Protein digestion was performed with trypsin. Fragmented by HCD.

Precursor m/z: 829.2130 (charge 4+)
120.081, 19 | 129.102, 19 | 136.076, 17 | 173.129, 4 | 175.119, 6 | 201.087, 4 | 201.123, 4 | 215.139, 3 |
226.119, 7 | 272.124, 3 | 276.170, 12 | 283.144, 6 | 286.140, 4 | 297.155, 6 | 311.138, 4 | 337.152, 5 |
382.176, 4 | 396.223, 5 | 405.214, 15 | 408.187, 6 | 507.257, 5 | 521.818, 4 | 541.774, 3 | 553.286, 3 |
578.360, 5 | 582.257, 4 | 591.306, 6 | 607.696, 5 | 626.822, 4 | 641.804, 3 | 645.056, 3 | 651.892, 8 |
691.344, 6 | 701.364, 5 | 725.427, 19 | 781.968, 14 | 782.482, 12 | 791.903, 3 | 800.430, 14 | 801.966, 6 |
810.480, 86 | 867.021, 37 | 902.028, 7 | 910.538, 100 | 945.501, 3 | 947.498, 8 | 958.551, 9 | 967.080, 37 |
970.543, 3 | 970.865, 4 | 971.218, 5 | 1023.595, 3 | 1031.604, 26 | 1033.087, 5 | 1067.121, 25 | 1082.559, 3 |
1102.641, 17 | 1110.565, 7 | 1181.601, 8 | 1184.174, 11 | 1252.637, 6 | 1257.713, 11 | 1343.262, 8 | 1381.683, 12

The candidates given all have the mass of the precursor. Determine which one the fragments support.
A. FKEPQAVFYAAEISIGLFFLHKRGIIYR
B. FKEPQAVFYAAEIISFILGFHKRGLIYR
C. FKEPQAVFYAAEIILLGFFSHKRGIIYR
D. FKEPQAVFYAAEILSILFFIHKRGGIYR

Answer: A
Matches among the b and y ions: 29 for A, 24 for B, 23 for C and 23 for D.

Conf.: almost certain
Matched peaks: 175.119 (y1), 521.818 (y8^2+), 578.360 (y9^2+), 651.892 (y10^2+), 725.427 (y11^2+), 781.968 (y12^2+), 810.480 (y13^2+), 867.021 (y14^2+), 910.538 (y15^2+), 967.080 (y16^2+), 645.056 (y16^3+), 1031.604 (y17^2+), 1067.121 (y18^2+), 1102.641 (y19^2+), 1184.174 (y20^2+), 1257.713 (y21^2+), 970.543 (y25^3+), 276.170 (b2), 405.214 (b3), 701.364 (b6), 800.430 (b7), 947.498 (b8), 1110.565 (b9), 1181.601 (b10), 591.306 (b10^2+), 1252.637 (b11), 626.822 (b11^2+), 1381.683 (b12), 691.344 (b12^2+), 801.966 (y13-NH3^2+), 902.028 (y15-NH3^2+), 173.129 (IS-CO internal), 201.087 (AE internal), 201.123 (IS internal), 226.119 (PQ internal), 272.124 (AAE internal), 283.144 (FY-CO internal), 297.155 (PQA internal), 311.138 (FY internal), 382.176 (FYA internal), 396.223 (PQAV internal), 120.081 (Imm-F), 136.076 (Imm-Y)